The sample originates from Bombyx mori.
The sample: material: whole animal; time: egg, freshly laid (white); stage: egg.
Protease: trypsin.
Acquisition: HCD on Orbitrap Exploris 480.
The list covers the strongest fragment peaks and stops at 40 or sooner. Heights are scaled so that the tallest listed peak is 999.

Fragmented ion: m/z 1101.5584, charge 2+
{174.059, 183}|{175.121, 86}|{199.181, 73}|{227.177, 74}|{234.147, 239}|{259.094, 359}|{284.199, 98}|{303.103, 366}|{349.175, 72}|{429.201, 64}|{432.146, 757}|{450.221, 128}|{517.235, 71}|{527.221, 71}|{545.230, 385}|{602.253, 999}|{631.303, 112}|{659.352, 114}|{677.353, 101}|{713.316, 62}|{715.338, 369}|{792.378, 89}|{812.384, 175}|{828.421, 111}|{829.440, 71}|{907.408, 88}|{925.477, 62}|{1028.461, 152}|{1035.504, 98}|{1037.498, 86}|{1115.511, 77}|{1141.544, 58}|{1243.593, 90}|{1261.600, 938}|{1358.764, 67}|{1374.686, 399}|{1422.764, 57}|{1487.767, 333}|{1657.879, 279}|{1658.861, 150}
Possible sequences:
1. [Acetyl]-MEEIGIILPEKDDQVTDSK 0.90
Calculated mass: 2201.0773 Da
Precursor error: +11.3 ppm
From protein: 26S proteasome regulatory subunit 6B (732870, Q1HQC6)
Position in protein: 1-19
Organism: Bombyx mori
Observed mass: 2201.102 Da
Residues the ladder does not order: P9-E10, Q14-V15, S18-K19
Matched peaks: 602.253 -> b5+; 1261.600 -> y11+; 432.146 -> b3+; 1374.686 -> y12+; 545.230 -> b4+; 715.338 -> b6+; 303.103 -> b2+; 259.094 -> int. EE; 1487.767 -> y13+; 1657.879 -> y15+; 234.147 -> y2+; 174.059 -> b1+; 450.221 -> y4+; 631.303 -> y11++; 828.421 -> b7+; 677.353 -> y6+; 1035.504 -> y9+; 284.199 -> int. IGI; 1243.593 -> y11-H2O+; 792.378 -> y7+; 907.408 -> y8+; 227.177 -> int. II; 199.181 -> int. II-CO; 349.175 -> y3+; 829.440 -> y15++; 527.221 -> b4-H2O+; 517.235 -> a4+; 429.201 -> int. EEIG; 713.316 -> int. PEKDDQ